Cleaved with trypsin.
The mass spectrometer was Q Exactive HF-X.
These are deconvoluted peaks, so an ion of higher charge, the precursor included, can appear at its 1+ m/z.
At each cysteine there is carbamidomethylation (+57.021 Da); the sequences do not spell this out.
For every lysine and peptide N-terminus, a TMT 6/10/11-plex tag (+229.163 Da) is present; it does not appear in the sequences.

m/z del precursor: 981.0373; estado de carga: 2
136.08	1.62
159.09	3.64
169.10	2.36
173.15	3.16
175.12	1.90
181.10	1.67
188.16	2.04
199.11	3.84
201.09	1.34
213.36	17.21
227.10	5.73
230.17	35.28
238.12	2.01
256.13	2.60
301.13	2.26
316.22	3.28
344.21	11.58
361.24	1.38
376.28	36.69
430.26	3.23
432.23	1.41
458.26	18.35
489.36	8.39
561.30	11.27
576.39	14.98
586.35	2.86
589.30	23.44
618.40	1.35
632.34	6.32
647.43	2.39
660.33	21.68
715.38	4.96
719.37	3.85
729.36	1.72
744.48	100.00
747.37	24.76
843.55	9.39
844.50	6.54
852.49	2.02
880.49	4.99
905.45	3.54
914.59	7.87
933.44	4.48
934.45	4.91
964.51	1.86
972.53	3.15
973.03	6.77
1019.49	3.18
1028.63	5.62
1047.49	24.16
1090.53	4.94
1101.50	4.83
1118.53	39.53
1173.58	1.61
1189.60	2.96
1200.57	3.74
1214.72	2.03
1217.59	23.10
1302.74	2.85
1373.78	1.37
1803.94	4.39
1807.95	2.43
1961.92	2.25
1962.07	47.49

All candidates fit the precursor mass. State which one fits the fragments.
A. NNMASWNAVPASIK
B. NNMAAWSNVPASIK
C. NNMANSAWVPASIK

A - NNMASWNAVPASIK.

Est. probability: 0.99
Peak identities: 159.09 Imm-W; 169.10 int(PA); 230.17 intact tag; 238.12 int(PAS-H2O); 256.13 int(PAS); 301.13 int(WN); 316.22 a1; 344.21 b1; 376.28 y1; 430.26 a2; 458.26 b2; 489.36 y2; 561.30 a3; 576.39 y3; 589.30 b3; 632.34 a4; 647.43 y4; 660.33 b4; 719.37 a5; 729.36 b5-H2O; 744.48 y5; 747.37 b5; 843.55 y6; 905.45 a6; 914.59 y7; 933.44 b6; 934.45 b6 13C; 972.53 p-NH3(2+); 973.03 p-NH3(2+) 13C; 1019.49 a7; 1028.63 y8; 1047.49 b7; 1090.53 a8; 1101.50 b8-NH3; 1118.53 b8; 1189.60 a9; 1200.57 b9-NH3; 1214.72 y9; 1217.59 b9